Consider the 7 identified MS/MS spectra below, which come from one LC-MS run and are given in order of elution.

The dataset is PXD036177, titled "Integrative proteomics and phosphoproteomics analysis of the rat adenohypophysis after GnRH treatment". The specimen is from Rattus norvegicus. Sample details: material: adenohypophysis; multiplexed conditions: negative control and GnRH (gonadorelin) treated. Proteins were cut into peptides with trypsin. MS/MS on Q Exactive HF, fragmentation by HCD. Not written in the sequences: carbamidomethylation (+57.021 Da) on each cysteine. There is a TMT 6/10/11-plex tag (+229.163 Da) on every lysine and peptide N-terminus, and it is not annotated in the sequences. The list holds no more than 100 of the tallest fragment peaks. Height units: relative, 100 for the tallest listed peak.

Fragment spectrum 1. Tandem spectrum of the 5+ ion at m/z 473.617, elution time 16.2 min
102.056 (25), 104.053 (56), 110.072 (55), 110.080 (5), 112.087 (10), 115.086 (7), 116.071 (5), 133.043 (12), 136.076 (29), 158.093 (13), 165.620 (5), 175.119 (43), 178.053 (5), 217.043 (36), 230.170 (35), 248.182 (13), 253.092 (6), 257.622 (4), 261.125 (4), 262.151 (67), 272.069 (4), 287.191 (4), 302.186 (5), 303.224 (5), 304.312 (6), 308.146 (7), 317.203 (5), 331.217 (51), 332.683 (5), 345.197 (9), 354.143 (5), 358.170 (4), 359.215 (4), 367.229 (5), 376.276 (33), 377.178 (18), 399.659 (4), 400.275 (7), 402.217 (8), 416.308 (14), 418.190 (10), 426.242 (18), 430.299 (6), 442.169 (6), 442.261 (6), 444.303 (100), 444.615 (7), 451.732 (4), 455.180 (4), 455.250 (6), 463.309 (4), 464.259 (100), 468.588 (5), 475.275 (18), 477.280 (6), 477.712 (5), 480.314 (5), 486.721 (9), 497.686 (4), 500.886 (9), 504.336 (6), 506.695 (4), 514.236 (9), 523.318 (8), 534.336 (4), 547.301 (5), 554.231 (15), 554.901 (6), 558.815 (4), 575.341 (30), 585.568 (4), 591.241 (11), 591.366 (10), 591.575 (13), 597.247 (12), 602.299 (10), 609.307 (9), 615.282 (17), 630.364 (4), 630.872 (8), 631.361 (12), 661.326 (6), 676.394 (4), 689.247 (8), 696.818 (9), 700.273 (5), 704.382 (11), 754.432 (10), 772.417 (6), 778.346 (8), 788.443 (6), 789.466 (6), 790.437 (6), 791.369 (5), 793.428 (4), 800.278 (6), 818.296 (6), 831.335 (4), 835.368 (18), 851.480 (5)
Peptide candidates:
* TLMECCRPDHGYTHDSR | high
Matched peaks: 444.303 -> b2 | 262.151 -> y2 | 104.053 -> immonium M | 110.072 -> immonium H | 331.217 -> b1 | 175.119 -> y1 | 230.170 -> whole tag | 575.341 -> b3 | 136.076 -> immonium Y | 102.056 -> immonium E | 377.178 -> y3 | 835.368 -> y7 | 615.282 -> y5 | 554.231 -> y13+++ | 416.308 -> a2 | 158.093 -> y1-NH3 | 133.043 -> immonium C(cam) | 597.247 -> y14+++ | 704.382 -> b4 | 418.190 -> y7++ | 112.087 -> immonium R-NH3 | 514.236 -> y4 | 486.721 -> y8++ | 696.818 -> b9++ | 500.886 -> y12+++ | 778.346 -> y6 | 308.146 -> y5++ | 253.092 -> int(DH) | 303.224 -> a1 | 477.712 -> y8-H2O++ | 354.143 -> int(THD) | 257.622 -> y4++ | 676.394 -> a4

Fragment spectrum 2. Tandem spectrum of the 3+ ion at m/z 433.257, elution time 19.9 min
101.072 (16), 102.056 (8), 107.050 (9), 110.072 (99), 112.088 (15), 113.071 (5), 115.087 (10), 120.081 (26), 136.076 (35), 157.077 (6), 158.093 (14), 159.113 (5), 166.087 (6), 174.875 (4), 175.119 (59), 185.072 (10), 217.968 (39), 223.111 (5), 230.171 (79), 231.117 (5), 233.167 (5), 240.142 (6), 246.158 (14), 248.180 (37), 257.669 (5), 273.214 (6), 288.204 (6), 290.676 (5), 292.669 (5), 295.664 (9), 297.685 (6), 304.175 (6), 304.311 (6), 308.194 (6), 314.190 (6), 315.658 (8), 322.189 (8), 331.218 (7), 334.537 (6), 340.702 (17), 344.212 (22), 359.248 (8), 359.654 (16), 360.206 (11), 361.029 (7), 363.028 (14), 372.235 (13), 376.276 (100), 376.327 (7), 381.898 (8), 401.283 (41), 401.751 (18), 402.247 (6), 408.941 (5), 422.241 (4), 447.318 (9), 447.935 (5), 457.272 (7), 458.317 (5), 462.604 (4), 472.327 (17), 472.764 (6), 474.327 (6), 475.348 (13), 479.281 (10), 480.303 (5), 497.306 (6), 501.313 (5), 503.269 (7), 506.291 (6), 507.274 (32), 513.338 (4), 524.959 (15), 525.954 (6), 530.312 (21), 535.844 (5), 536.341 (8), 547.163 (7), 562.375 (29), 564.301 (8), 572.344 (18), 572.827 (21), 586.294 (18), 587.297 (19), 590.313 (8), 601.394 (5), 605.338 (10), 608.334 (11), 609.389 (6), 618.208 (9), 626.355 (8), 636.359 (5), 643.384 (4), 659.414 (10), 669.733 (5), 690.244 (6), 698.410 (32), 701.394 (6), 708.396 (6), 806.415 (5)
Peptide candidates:
* GGYTQSVK | high
Matched peaks: 376.276 -> y1 | 230.171 -> whole tag | 136.076 -> immonium Y | 507.274 -> b3 | 562.375 -> y3 | 344.212 -> b2 | 101.072 -> immonium Q | 475.348 -> y2 | 608.334 -> b4 | 479.281 -> a3 | 590.313 -> b4-H2O | 359.248 -> y1-NH3 | 506.291 -> y7++ | 458.317 -> y2-NH3

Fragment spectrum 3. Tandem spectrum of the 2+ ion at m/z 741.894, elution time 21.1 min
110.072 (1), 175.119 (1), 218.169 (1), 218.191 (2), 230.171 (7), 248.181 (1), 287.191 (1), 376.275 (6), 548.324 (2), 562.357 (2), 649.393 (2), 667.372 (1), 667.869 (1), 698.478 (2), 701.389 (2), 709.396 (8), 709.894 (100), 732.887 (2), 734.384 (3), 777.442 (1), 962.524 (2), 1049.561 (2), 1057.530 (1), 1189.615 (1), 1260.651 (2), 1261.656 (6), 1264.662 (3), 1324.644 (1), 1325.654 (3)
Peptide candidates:
* GM(+15.99)SGQQSWK | fairly high
Matched peaks: 709.894 -> p-CH4SO++ | 230.171 -> whole tag | 376.275 -> y1 | 562.357 -> y2 | 962.524 -> y6 | 732.887 -> p-H2O++ | 649.393 -> y3 | 1049.561 -> y7 | 777.442 -> y4 | 287.191 -> b1

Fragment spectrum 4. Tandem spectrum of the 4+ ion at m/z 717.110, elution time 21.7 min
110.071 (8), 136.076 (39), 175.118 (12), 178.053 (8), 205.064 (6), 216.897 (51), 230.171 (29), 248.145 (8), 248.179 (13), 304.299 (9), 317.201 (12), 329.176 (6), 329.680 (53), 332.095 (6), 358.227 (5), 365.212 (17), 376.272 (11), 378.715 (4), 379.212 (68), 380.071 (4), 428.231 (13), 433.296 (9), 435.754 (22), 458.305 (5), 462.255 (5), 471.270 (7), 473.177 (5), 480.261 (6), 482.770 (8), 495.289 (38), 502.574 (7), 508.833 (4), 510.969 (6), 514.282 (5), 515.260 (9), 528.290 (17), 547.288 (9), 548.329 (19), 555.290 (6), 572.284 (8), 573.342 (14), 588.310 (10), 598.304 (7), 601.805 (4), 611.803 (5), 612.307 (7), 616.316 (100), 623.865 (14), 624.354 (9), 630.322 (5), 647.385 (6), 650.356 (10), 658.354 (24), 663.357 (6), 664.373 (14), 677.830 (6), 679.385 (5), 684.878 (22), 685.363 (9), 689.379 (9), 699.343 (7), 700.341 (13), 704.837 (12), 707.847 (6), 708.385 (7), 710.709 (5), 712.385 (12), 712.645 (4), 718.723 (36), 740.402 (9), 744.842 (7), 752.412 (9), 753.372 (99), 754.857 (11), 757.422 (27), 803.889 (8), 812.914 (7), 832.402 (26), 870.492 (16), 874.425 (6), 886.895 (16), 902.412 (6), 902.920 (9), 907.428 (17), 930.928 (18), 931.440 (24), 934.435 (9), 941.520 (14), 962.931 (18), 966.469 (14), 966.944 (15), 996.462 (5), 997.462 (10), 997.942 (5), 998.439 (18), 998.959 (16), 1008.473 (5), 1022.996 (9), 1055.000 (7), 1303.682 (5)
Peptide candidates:
* QHYVLAGGM(+15.99)GTPGEEEPSRPSPAPR | high
Matched peaks: 753.372 -> y14++ | 379.212 -> b4++ | 329.680 -> b3++ | 136.076 -> immonium Y | 495.289 -> b2 | 230.171 -> whole tag | 757.422 -> b4 | 832.402 -> y16++ | 658.354 -> b3 | 435.754 -> b5++ | 962.931 -> y19++ | 528.290 -> b8++ | 870.492 -> b5 | 175.118 -> y1 | 704.837 -> y13++ | 547.288 -> y10++ | 1022.996 -> y21-CH4SO++ | 740.402 -> b4-NH3 | 934.435 -> y18++ | 624.354 -> y6 | 803.889 -> y15++ | 110.071 -> immonium H | 482.770 -> y9++ | 248.145 -> b2++ | 1055.000 -> y21++ | 612.307 -> y11++ M+1 | 502.574 -> y14+++ | 471.270 -> b6++ | 205.064 -> int(GM(+15.99)) | 358.227 -> b1 | 630.322 -> b10++ | 611.803 -> y11++ | 601.805 -> b9++

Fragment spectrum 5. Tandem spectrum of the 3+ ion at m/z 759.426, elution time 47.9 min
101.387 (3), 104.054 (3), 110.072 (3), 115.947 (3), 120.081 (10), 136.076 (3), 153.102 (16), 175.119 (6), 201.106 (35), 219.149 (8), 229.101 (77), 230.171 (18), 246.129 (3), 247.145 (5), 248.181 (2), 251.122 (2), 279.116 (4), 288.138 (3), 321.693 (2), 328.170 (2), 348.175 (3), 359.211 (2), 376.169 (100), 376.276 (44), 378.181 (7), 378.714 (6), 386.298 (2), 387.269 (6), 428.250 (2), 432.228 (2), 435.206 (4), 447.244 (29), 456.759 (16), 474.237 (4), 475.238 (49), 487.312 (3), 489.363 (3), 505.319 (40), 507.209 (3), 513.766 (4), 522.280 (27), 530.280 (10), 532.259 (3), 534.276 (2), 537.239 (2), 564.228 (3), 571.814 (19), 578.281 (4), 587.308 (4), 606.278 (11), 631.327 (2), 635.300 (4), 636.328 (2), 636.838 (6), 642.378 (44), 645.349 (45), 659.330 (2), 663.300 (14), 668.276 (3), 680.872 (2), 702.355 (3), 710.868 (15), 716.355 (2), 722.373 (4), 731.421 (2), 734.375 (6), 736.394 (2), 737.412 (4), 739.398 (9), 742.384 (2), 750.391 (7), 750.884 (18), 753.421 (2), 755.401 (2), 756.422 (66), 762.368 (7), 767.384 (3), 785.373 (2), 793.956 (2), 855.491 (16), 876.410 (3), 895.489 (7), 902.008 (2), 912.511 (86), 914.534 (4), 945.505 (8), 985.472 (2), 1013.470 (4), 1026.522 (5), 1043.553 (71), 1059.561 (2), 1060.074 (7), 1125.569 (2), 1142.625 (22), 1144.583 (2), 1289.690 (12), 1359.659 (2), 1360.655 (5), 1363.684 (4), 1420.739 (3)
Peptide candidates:
* EDISKEEALLGMDLVR | fairly high
Matched peaks: 645.349 -> b7++ | 1142.625 -> b6-H2O | 230.171 -> whole tag | 1289.690 -> b7 | 945.505 -> b13++ | 636.838 -> b7-NH3++ | 175.119 -> y1 | 387.269 -> y3 | 474.237 -> b2 | 737.412 -> b9++ | 104.054 -> immonium M | 680.872 -> b8++ | 359.211 -> b1 | 753.421 -> p-H2O+++ | 902.008 -> y14++ | 793.956 -> b10++

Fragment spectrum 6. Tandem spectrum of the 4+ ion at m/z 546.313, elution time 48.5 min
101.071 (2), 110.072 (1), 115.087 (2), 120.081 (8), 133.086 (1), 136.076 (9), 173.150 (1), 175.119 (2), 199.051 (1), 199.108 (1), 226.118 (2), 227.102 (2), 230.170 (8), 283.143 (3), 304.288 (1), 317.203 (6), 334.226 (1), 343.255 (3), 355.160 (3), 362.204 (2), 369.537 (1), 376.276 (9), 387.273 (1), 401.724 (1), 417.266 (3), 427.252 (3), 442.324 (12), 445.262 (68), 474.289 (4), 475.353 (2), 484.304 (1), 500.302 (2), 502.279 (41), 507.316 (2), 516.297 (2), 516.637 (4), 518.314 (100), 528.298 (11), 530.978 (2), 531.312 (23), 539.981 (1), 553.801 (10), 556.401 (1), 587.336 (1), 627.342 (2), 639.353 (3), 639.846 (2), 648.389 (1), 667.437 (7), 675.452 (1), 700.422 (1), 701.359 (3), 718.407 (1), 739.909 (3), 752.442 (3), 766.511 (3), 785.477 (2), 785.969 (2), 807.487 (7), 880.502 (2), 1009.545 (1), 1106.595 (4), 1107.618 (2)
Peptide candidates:
* LVPQVYFPEQIHDVIR | high
Matched peaks: 442.324 -> b2 | 553.801 -> y9++ | 136.076 -> immonium Y | 230.170 -> whole tag | 120.081 -> immonium F | 667.437 -> b4 | 1106.595 -> y9 | 639.353 -> y5 | 343.255 -> b1 | 752.442 -> y6 | 766.511 -> b5 | 880.502 -> y7 | 627.342 -> y10++ | 175.119 -> y1 | 101.071 -> immonium Q | 110.072 -> immonium H | 387.273 -> y3 | 1009.545 -> y8 | 369.537 -> y9+++

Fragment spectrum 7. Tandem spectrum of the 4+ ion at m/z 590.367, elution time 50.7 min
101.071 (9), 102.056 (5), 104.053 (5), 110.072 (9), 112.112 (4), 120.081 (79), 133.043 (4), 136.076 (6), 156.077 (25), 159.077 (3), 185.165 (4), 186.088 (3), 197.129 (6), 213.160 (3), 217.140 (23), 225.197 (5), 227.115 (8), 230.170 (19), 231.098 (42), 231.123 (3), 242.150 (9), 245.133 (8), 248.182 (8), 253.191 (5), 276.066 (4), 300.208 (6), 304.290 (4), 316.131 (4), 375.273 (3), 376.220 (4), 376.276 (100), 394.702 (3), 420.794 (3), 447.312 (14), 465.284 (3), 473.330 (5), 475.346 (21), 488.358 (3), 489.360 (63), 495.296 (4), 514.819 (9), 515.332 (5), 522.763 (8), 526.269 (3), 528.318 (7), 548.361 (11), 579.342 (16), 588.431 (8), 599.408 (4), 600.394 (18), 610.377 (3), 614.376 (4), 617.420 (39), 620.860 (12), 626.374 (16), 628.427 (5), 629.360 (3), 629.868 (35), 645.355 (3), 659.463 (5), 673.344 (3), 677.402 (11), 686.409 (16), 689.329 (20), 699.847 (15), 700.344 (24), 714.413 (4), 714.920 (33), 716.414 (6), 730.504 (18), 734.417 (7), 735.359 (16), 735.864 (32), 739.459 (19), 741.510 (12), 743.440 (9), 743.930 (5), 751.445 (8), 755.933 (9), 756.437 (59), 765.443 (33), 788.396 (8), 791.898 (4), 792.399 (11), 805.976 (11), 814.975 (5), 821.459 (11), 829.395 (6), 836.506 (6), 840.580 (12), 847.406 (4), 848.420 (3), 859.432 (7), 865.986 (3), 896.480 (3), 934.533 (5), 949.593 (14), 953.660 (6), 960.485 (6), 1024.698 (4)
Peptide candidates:
* KNPMVETLGTVLQLK | high
Matched peaks: 376.276 -> y1 | 489.360 -> y2 | 756.437 -> b10-H2O++ | 617.420 -> y3 | 629.868 -> b7++ | 765.443 -> b10++ | 714.920 -> b9++ | 230.170 -> whole tag | 730.504 -> y4 | 600.394 -> y3-NH3 | 579.342 -> b6++ | 686.409 -> b8++ | 620.860 -> b7-H2O++ | 805.976 -> b11-H2O++ | 677.402 -> b8-H2O++ | 514.819 -> b5++ | 101.071 -> immonium Q | 102.056 -> immonium E | 104.053 -> immonium M | 814.975 -> b11++ | 599.408 -> y3-H2O | 465.284 -> b4++
Further peaks fit a co-eluting peptide: AEGSDVANAVLDGADCIMLSGETAK [z=5] - 447.312 -> y2 | 548.361 -> y3 | 689.329 -> b5 | 788.396 -> b6 | 821.459 -> y6 | 859.432 -> b7